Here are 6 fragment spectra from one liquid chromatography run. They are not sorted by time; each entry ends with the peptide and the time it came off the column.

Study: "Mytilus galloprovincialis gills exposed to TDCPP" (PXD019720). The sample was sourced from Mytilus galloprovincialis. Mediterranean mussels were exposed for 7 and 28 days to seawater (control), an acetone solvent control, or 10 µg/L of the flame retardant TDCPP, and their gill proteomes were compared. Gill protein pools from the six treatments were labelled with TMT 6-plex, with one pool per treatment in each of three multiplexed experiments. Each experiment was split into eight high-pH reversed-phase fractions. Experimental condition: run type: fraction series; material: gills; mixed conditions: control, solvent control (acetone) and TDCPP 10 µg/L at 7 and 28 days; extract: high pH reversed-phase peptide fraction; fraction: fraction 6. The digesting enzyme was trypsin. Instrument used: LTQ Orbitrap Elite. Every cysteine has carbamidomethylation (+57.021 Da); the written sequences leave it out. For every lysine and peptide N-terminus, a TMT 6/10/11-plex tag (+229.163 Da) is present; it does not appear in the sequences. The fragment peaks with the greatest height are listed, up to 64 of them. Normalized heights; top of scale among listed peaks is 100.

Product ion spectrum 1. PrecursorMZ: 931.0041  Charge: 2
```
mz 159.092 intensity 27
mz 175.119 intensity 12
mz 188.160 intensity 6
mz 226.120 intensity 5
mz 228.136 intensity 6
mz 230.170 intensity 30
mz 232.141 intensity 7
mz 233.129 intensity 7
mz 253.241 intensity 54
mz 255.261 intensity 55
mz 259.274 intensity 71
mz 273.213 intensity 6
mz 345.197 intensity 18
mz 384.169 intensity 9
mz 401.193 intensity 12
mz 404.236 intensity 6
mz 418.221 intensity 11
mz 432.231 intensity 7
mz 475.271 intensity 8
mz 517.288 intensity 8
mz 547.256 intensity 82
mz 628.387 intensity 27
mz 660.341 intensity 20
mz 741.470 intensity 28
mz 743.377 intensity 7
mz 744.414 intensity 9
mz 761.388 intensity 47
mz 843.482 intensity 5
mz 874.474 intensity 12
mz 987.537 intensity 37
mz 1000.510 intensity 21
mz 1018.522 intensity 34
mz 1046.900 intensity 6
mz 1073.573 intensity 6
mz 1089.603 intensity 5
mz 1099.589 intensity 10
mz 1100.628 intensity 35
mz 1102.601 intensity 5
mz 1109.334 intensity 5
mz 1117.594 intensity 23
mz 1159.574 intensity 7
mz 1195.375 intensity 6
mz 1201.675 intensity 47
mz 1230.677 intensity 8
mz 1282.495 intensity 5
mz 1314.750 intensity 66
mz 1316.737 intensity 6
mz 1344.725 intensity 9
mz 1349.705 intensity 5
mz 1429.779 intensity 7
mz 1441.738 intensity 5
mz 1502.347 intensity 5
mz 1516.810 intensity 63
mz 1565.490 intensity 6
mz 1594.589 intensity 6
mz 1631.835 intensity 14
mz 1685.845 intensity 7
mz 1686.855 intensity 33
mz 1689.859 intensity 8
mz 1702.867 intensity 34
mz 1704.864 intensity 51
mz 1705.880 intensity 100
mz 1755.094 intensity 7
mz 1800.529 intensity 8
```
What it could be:
#1 DSDLTLGSVLNVWGR (confident)
Labelled peaks:
* 159.092 = immonium W
* 175.119 = y1+
* 228.136 = int(LN)
* 230.170 = intact tag
* 232.141 = y2+
* 345.197 = b1+
* 401.193 = y3-NH3+
* 404.236 = a2+
* 418.221 = y3+
* 432.231 = b2+
* 517.288 = y4+
* 547.256 = b3+
* 660.341 = b4+
* 743.377 = b5-H2O+
* 744.414 = y6+
* 761.388 = b5+
* 843.482 = y7+
* 874.474 = b6+
* 987.537 = y9+
* 1000.510 = b8-H2O+
* 1018.522 = b8+
* 1089.603 = a9+
* 1099.589 = b9-H2O+
* 1100.628 = y10+
* 1117.594 = b9+
* 1201.675 = y11+
* 1230.677 = b10+
* 1314.750 = y12+
* 1344.725 = b11+
* 1429.779 = y13+
* 1516.810 = y14+
Retention time: 199.5 min

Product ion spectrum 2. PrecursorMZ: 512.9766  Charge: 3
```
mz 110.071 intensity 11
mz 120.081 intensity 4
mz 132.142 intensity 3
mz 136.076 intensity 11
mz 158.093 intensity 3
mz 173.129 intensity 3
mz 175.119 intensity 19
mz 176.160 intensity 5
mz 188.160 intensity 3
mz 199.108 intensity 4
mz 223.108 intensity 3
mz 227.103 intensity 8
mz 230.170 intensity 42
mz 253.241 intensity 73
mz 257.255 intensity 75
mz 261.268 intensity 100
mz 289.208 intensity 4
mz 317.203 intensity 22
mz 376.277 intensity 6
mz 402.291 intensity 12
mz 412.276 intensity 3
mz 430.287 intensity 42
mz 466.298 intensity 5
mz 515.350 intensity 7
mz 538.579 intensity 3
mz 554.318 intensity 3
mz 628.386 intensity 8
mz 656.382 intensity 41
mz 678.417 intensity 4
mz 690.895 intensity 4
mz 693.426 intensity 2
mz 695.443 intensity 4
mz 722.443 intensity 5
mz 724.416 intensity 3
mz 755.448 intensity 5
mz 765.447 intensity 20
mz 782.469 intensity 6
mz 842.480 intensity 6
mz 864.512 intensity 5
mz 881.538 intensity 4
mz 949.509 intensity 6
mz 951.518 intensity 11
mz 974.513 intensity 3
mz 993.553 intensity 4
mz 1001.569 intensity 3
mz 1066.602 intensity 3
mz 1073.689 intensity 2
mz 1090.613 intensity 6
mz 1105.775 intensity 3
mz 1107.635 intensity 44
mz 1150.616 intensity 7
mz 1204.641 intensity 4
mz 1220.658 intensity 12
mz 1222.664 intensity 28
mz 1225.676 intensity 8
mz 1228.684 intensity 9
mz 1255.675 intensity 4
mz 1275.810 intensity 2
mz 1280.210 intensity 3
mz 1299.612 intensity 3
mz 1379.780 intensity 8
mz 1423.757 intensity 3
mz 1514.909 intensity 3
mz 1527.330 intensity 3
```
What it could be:
#1 SIPEVSYKR (confident)
Labelled peaks:
* 136.076 = immonium Y
* 158.093 = y1-NH3+
* 175.119 = y1+
* 230.170 = intact tag
* 289.208 = a1+
* 317.203 = b1+
* 402.291 = a2+
* 412.276 = b2-H2O+
* 430.287 = b2+
* 515.350 = y2-NH3+
* 554.318 = y7++
* 628.386 = a4+
* 656.382 = b4+
* 678.417 = y3-NH3+
* 695.443 = y3+
* 755.448 = b5+
* 765.447 = y4-NH3+
* 782.469 = y4+
* 842.480 = b6+
* 864.512 = y5-NH3+
* 881.538 = y5+
* 993.553 = y6-NH3+
* 1090.613 = y7-NH3+
* 1107.635 = y7+
Retention time: 83.9 min

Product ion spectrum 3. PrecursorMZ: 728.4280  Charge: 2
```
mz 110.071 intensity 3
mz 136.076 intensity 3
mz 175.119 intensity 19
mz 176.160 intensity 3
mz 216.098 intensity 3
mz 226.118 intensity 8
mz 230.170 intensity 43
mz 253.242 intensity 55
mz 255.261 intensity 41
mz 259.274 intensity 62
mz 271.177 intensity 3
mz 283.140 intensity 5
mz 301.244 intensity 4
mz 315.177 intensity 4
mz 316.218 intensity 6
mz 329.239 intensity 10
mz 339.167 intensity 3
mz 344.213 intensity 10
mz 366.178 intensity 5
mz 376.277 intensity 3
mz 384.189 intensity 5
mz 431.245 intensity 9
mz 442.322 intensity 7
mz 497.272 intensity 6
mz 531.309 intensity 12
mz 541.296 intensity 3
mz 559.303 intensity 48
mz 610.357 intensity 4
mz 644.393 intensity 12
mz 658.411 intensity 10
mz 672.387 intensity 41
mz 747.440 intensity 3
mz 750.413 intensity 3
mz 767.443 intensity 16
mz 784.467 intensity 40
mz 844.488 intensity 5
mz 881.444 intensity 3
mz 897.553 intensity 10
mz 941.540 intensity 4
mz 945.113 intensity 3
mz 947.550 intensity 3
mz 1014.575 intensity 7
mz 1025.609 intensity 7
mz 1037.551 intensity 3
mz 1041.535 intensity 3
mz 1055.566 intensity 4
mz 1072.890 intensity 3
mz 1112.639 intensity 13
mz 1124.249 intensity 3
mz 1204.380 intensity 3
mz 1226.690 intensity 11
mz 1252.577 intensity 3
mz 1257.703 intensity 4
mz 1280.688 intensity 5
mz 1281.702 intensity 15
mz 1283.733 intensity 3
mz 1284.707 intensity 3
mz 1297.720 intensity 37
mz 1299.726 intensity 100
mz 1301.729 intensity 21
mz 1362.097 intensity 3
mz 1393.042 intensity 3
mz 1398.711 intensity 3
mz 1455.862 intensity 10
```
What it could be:
#1 NSQIPQGTLIR (confident)
Labelled peaks:
* 175.119 = y1+
* 230.170 = intact tag
* 271.177 = y2-NH3+
* 283.140 = int(PQG)
* 316.218 = a1+
* 344.213 = b1+
* 384.189 = int(PQGT)
* 431.245 = b2+
* 497.272 = int(PQGTL)
* 531.309 = a3+
* 541.296 = b3-H2O+
* 559.303 = b3+
* 610.357 = int(PQGTLI)
* 644.393 = a4+
* 672.387 = b4+
* 767.443 = y7-NH3+
* 784.467 = y7+
* 897.553 = y8+
* 1025.609 = y9+
* 1037.551 = b8-H2O+
* 1055.566 = b8+
* 1112.639 = y10+
Retention time: 91.2 min

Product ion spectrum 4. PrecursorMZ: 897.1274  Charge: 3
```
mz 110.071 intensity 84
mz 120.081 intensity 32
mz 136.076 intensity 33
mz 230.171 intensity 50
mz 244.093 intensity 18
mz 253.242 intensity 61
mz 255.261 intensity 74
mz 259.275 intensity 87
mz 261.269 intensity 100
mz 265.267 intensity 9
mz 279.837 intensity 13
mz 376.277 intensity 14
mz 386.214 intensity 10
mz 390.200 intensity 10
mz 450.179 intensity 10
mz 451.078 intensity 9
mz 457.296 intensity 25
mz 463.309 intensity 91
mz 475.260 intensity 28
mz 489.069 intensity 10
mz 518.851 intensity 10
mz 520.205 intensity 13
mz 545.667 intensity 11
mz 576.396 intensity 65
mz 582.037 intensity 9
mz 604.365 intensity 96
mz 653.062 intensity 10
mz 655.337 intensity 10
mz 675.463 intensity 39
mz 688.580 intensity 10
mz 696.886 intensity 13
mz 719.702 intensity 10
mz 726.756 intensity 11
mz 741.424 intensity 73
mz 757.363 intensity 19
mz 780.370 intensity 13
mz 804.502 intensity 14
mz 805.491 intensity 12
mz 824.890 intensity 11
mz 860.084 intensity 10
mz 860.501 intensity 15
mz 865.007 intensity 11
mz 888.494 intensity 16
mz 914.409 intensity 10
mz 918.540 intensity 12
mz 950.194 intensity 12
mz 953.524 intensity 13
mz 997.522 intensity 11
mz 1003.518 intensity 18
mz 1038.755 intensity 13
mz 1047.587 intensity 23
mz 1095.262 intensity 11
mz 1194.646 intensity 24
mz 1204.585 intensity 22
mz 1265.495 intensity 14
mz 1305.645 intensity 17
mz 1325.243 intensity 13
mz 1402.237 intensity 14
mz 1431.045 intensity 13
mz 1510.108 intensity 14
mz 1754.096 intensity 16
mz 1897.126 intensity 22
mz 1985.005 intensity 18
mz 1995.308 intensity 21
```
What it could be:
#1 INFHFDSNQYFENEVISK (confident)
Labelled peaks:
* 110.071 = immonium H
* 120.081 = immonium F
* 136.076 = immonium Y
* 230.171 = intact tag
* 244.093 = int(EN)
* 376.277 = y1+
* 457.296 = b2+
* 463.309 = y2+
* 520.205 = int(FENE)
* 576.396 = y3+
* 604.365 = b3+
* 675.463 = y4+
* 741.424 = b4+
* 804.502 = y5+
* 860.501 = a5+
* 888.494 = b5+
* 918.540 = y6+
* 1003.518 = b6+
* 1047.587 = y7+
* 1194.646 = y8+
* 1204.585 = b8+
Retention time: 167.6 min

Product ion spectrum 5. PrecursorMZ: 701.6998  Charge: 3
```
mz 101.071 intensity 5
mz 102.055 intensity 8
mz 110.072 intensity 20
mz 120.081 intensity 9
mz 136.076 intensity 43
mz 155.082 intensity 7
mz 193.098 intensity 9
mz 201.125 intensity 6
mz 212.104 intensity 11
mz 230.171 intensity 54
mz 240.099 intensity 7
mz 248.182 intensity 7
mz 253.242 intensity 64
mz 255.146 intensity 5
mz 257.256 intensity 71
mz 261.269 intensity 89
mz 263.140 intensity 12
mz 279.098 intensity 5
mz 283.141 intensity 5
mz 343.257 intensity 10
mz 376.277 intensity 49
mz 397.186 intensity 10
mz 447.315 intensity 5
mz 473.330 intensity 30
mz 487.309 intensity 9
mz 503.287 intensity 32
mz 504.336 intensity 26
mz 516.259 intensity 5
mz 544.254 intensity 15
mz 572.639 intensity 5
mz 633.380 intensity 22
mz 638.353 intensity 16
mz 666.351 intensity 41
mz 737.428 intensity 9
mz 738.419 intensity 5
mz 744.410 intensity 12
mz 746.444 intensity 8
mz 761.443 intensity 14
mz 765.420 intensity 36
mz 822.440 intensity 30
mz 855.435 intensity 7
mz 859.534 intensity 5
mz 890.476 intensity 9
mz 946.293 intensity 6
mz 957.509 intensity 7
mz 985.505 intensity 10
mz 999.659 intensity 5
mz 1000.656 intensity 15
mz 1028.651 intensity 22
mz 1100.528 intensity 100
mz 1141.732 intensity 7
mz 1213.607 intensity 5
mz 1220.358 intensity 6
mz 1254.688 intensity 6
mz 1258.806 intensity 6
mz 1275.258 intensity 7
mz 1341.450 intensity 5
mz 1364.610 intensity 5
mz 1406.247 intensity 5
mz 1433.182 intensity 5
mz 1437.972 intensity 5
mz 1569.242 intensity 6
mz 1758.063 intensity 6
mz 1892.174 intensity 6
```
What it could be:
#1 LCYVGYDIEQEQK (confident)
Labelled peaks:
* 101.071 = immonium Q
* 102.055 = immonium E
* 136.076 = immonium Y
* 230.171 = intact tag
* 263.140 = int(YV)
* 279.098 = int(YD)
* 343.257 = b1+
* 376.277 = y1+
* 487.309 = y2-NH3+
* 503.287 = b2+
* 504.336 = y2+
* 633.380 = y3+
* 638.353 = a3+
* 666.351 = b3+
* 737.428 = a4+
* 744.410 = y4-NH3+
* 761.443 = y4+
* 765.420 = b4+
* 822.440 = b5+
* 890.476 = y5+
* 957.509 = a6+
* 985.505 = b6+
* 1100.528 = b7+
* 1213.607 = b8+
Retention time: 141.7 min

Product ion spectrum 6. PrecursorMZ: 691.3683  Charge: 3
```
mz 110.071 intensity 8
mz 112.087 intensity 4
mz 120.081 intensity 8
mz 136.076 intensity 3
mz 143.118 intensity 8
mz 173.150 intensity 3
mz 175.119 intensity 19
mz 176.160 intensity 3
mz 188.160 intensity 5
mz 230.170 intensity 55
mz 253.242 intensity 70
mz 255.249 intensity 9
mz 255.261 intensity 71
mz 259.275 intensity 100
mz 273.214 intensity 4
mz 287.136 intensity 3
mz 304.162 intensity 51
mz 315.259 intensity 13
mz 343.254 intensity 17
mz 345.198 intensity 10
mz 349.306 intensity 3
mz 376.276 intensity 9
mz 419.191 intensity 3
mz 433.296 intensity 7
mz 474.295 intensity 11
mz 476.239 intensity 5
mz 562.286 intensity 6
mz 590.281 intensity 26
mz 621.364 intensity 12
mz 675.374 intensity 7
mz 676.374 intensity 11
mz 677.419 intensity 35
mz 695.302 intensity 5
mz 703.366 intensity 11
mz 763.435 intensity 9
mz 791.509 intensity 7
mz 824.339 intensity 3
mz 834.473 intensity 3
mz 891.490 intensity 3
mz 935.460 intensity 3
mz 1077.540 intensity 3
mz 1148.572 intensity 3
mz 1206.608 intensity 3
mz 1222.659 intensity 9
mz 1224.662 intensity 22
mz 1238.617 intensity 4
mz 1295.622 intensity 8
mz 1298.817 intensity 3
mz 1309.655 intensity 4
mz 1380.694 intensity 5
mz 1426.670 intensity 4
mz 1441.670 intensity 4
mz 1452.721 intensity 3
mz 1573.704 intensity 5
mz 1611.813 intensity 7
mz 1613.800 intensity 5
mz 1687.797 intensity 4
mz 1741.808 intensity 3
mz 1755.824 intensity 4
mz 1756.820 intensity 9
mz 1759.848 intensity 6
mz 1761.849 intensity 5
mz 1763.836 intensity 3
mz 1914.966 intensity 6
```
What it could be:
#1 LMFAAAGKEFEDER (confident)
Labelled peaks:
* 112.087 = immonium R-NH3
* 120.081 = immonium F
* 175.119 = y1+
* 230.170 = intact tag
* 287.136 = y2-NH3+
* 304.162 = y2+
* 315.259 = a1+
* 343.254 = b1+
* 419.191 = y3+
* 474.295 = b2+
* 621.364 = b3+
* 695.302 = y5+
* 763.435 = b5+
* 824.339 = y6+
* 834.473 = b6+
* 891.490 = b7+
* 1238.617 = y8+
* 1309.655 = y9+
* 1380.694 = y10+
Retention time: 138.5 min